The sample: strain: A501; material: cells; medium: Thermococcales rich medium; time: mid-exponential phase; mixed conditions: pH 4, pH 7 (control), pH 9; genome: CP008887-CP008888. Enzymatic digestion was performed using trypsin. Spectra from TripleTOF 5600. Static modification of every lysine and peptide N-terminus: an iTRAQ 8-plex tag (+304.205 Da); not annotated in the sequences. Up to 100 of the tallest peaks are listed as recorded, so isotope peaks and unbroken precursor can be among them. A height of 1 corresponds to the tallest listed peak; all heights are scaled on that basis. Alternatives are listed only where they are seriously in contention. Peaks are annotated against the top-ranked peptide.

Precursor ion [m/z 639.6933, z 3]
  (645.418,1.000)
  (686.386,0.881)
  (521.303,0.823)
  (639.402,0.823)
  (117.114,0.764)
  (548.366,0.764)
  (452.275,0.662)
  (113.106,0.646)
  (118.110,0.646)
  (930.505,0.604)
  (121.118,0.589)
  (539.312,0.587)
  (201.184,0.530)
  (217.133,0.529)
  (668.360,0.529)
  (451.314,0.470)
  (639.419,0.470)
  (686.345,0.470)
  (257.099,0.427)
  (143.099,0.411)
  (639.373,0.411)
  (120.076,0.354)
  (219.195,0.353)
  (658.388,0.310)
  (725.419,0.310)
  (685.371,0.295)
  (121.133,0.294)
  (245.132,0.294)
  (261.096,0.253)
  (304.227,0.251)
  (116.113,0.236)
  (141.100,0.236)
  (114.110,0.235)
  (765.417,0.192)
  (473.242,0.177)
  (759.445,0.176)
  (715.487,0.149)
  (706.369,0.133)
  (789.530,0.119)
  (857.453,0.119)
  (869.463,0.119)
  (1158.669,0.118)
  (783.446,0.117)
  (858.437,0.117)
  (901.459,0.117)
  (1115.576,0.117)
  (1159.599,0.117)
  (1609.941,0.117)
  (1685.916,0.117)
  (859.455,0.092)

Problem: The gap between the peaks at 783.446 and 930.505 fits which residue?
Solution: The spacing of 147.059 matches phenylalanine (F), whose residue mass is 147.068.

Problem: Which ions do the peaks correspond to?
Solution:
451.314	y(1) +K
548.366	y(2) +P
645.418	y(3) +P
759.445	y(4) +N
452.275	b(1) +F
539.312	b(2) +S
686.386	b(3) +F
783.446	b(4) +P
930.505	b(5) +F
857.453	y(5)-NH3
521.303	b(2)-H2O
668.360	b(3)-H2O
765.417	b(4)-H2O
658.388	a(3)
473.242	PFID internal
113.106	reporter
114.110	reporter
116.113	reporter
117.114	reporter
118.110	reporter
121.118	reporter

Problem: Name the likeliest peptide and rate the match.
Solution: FSFPFIDNPPK - confident